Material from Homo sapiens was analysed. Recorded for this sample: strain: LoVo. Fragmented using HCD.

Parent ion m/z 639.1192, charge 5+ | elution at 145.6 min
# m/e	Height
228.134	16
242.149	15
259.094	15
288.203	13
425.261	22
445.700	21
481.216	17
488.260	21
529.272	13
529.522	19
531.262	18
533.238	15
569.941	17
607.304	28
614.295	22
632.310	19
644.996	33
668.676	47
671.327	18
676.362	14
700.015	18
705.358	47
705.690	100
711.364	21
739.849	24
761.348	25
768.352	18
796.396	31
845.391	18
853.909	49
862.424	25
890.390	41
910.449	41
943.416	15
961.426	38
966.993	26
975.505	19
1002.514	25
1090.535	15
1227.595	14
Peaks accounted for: y_2 = 288.203 | y_3 = 425.261 | y_5 = 676.362 | y_7 = 862.424 | y_8 = 975.505 | y_8 2+ = 488.260 | y_9 = 1090.535 | y_10 = 1227.595 | y_10 2+ = 614.295 | y_11 2+ = 671.327 | y_12 2+ = 739.849 | y_13 2+ = 796.396 | y_13 3+ = 531.262 | y_14 2+ = 853.909 | y_15 2+ = 910.449 | y_15 3+ = 607.304 | y_16 2+ = 966.993 | y_16 3+ = 644.996 | y_17 2+ = 1002.514 | y_17 3+ = 668.676 | y_18 3+ = 711.364 | b_2 = 242.149 | b_5 = 533.238 | b_6 = 632.310 | b_7 = 761.348 | b_8 = 890.390 | b_9 = 961.426 | y_7-NH3 = 845.391 | b_9-H2O = 943.416 | internal VQ = 228.134 | internal EE = 259.094
Ranking:
  IQM[Oxidation]GSVEEAVQALIDLHNHDLGENHHLR (prob. 0.99)
Calculated monoisotopic mass: 3190.5578 Da | Intensity explained: 73% | Backbone bonds with an ion: 21 of 27